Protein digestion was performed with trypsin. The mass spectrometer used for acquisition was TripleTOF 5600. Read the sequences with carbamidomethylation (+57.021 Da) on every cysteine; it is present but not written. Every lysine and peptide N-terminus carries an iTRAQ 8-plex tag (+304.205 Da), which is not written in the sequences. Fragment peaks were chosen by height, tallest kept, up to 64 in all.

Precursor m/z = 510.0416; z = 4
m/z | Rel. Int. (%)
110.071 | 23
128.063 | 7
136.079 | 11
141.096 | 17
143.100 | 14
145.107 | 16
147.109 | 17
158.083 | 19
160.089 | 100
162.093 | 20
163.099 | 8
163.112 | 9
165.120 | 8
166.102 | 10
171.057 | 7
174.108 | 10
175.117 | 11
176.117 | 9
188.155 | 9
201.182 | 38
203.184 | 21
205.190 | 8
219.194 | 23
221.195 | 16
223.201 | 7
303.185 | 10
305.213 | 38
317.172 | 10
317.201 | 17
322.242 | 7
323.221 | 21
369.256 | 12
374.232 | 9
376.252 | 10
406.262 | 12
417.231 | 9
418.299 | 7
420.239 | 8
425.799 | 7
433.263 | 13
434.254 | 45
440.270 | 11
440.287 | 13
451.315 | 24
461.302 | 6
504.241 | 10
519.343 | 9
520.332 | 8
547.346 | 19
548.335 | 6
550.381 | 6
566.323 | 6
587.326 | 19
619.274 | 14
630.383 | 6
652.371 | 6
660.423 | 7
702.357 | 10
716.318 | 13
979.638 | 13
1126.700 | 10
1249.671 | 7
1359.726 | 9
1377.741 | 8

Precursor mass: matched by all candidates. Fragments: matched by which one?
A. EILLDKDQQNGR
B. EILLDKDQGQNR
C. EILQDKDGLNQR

The peptide is EILQDKDGLNQR (C). The b and y ions that match come to 5 for A, 5 for B and 9 for C.

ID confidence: 0.99
Peak assignments:
- y1, 175.117
- tag ion, 305.213
- a1, 406.262
- y8+++, 417.231
- b1, 434.254
- a2, 519.343
- b2, 547.346
- y5, 587.326
- b3, 660.423
- y6, 702.357
- y8, 1249.671
- y9-H2O, 1359.726
- y9, 1377.741